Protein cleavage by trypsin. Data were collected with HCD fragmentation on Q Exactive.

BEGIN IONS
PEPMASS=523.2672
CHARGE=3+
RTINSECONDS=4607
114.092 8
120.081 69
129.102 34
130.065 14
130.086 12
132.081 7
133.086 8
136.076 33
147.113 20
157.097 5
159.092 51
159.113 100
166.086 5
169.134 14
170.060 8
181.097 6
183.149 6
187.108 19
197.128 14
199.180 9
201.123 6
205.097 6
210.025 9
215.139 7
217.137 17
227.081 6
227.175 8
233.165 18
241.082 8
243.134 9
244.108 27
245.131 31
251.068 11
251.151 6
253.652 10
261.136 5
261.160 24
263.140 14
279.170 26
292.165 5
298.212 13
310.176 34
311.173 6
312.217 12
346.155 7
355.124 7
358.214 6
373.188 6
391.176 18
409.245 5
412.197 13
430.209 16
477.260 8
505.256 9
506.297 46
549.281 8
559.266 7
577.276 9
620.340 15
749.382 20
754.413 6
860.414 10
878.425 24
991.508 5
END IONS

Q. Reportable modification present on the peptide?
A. No.

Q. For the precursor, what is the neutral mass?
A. The value is 1566.780 Da, the product of (m/z − 1.00728) and 3.

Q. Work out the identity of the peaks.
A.
| m/z | ion |
|---|---|
| 120.081 | imm(F) |
| 129.102 | y1-H2O |
| 130.086 | y1-NH3 |
| 136.076 | imm(Y) |
| 147.113 | y1 |
| 159.092 | imm(W) |
| 159.113 | a2 |
| 169.134 | internal PV-CO |
| 187.108 | b2 |
| 197.128 | internal PV |
| 205.097 | internal GF |
| 215.139 | internal IE-CO |
| 233.165 | internal FI-CO |
| 243.134 | internal IE |
| 244.108 | internal WG |
| 253.652 | y4++ |
| 261.160 | internal FI |
| 263.140 | internal VY |
| 292.165 | y2-H2O |
| 310.176 | y2 |
| 311.173 | internal NPV |
| 373.188 | b3 |
| 391.176 | internal WGF |
| 409.245 | y3 |
| 412.197 | b4-H2O |
| 430.209 | b4 |
| 506.297 | y4 |
| 549.281 | a5 |
| 559.266 | b5-H2O |
| 577.276 | b5 |
| 620.340 | y5 |
| 749.382 | y6 |
| 860.414 | y7-H2O |
| 878.425 | y7 |
| 991.508 | y8 |

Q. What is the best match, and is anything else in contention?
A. SVWGFIEENPVYK, firm, 99%

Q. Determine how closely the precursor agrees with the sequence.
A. Error +5.0 ppm vs. calculated m/z 523.2646.

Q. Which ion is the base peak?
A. m/z 159.113 is labelled a2, which refers to the first 2 residues (SV), charge 1+, minus CO.

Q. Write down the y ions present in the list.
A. y1, y2, y3, y4, y5, y6, y7 and y8.

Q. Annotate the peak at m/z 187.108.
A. m/z 187.108 is b2: the first 2 residues (SV), charge 1+.